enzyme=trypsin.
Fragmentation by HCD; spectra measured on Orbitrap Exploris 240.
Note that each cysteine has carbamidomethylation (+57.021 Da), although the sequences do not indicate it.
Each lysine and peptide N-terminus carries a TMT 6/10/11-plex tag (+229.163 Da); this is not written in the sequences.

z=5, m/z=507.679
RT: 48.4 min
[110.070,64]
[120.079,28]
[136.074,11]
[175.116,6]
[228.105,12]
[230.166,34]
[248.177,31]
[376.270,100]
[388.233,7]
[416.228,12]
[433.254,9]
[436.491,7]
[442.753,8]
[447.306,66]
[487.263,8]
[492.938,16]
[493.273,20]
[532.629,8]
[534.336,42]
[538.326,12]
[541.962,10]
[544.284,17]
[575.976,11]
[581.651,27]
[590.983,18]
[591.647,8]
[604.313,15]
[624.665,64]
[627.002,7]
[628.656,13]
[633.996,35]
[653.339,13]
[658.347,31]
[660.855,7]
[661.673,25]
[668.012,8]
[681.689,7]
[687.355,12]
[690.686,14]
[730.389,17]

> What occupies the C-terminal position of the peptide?
Lysine [K].

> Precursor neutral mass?
2533.359 Da, found by subtracting 1.00728 from the m/z and multiplying the difference by 5.

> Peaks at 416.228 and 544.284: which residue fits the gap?
For a gap of 128.056, the match is glutamine (Q), with residue mass 128.059.

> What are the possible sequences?
GEQIAREHGIRFFETSAK, probability 99%

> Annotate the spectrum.
376.270 is y1; 447.306 is y2; 534.336 is y3; 416.228 is b2; 544.284 is b3; 442.753 is b6++; 604.313 is b9++; 660.855 is b10++; 492.938 is b11+++; 541.962 is b12+++; 590.983 is b13+++; 633.996 is b14+++; 730.389 is b11-NH3++; 388.233 is a2; 110.070 is imm. H; 120.079 is imm. F; 230.166 is whole tag; 493.273 is b11+++ 13C

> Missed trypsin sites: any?
Yes: after R6 and R11 (2 in all).

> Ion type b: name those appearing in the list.
b2, b3, b6, b9, b10, b11, b12, b13 and b14.

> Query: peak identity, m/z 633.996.
m/z: 633.996 | Ion: b14+++ | Description: the first 14 residues (GEQIAREHGIRFFE), charge 3+